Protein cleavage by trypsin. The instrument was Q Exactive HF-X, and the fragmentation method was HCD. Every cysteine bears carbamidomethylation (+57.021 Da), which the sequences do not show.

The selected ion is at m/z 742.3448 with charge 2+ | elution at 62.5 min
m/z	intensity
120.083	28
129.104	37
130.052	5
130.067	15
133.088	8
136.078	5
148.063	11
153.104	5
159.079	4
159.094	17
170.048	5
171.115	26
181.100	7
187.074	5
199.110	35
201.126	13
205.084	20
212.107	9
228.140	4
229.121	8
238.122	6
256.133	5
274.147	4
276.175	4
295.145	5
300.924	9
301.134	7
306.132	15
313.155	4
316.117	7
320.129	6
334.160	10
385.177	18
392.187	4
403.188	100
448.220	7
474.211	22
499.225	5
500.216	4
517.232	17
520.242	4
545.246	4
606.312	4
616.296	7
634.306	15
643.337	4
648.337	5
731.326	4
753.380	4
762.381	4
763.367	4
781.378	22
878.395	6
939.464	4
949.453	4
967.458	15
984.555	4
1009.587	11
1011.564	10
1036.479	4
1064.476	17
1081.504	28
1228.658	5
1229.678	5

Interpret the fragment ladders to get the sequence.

The precursor ion at m/z 742.3448 carries charge 2+, so its neutral mass is 1482.675 Da.

y ladder from the C-terminus, baseline water + proton = 19.018:
y1 148.063: +129.045 = E
y2 205.084: +57.021 = G
y3 306.132: +101.048 = T
y4 403.188: +97.056 = P
y5 517.232: +114.044 = N
From the last y ion to the intact peptide (MH+): 966.45 = a gap, not read here

b series, reading in from the N-terminus, initial value a proton (1.007):
b? 320.129: +319.122 = a gap, not read here
b? 448.220: +128.091 = K
b? 634.306: +186.086 = W
b? 781.378: +147.072 = F
b? 967.458: +186.080 = W
b? 1081.504: +114.046 = N

Putting the steps together: <319.122>KWFWNPTGE. This is not a full sequence.

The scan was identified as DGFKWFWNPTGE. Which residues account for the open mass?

- DGF: calculated 319.117, observed 319.122
The peptide's calculated mass is 1482.657 Da.

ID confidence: confident, 99%
Assignments:
imm. F: 120.083
y1-H2O: 130.052
y1: 148.063
internal TG: 159.079
imm. W: 159.094
internal PT-CO: 171.115
internal PT-H2O: 181.100
y2-H2O: 187.074
internal PT: 199.110
y2: 205.084
internal NP: 212.107
internal PTG-H2O: 238.122
internal PTG: 256.133
internal FK: 276.175
internal NPT-H2O: 295.145
internal WN: 301.134
y3: 306.132
internal NPT: 313.155
b3: 320.129
internal WF: 334.160
y4-H2O: 385.177
y4: 403.188
b4: 448.220
y5-H2O: 499.225
y5: 517.232
internal WFW: 520.242
a5: 606.312
b5-H2O: 616.296
b5: 634.306
internal KWFW: 648.337
a6: 753.380
b6-H2O: 763.367
b6: 781.378
a7: 939.464
b7-H2O: 949.453
b7: 967.458
b8-NH3: 1064.476
b8: 1081.504